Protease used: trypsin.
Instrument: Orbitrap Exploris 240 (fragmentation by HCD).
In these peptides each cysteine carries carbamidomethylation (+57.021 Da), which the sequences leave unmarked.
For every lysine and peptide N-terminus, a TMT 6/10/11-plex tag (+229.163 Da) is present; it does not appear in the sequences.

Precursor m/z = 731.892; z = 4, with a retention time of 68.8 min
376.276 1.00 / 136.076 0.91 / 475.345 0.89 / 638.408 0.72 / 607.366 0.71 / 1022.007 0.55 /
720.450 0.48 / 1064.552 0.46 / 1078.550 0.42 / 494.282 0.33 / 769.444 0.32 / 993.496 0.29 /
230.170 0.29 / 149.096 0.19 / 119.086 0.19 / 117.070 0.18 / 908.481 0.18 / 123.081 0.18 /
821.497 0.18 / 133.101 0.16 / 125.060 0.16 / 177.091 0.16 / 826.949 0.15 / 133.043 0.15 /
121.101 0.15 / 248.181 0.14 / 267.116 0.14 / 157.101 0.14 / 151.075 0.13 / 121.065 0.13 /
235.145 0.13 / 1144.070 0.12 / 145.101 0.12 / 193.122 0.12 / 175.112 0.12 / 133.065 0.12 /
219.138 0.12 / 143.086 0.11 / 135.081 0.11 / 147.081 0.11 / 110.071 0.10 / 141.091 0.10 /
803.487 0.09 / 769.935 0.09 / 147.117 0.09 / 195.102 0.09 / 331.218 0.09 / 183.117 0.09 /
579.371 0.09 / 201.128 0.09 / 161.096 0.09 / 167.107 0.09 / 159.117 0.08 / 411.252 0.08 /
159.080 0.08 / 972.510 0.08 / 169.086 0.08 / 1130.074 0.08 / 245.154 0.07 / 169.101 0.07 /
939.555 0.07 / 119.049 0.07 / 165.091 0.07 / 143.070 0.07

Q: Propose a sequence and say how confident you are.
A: TYIITCQYDVLRDDGLMYVK (prob. 0.99)

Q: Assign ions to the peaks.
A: 133.043 = immonium C(cam) | 136.076 = immonium Y | 230.170 = intact tag | 331.218 = b1 | 376.276 = y1 | 475.345 = y2 | 494.282 = b2 | 579.371 = a3 | 607.366 = b3 | 638.408 = y3 | 720.450 = b4 | 769.444 = y4 | 803.487 = b5-H2O | 821.497 = b5 | 826.949 = y12²⁺ | 908.481 = y13²⁺ | 939.555 = y6 | 972.510 = y14²⁺ | 993.496 = b14²⁺ | 1022.007 = b15²⁺ | 1078.550 = b16²⁺ | 1144.070 = b17²⁺

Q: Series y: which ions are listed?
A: y1, y2, y3, y4, y6, y12, y13 and y14.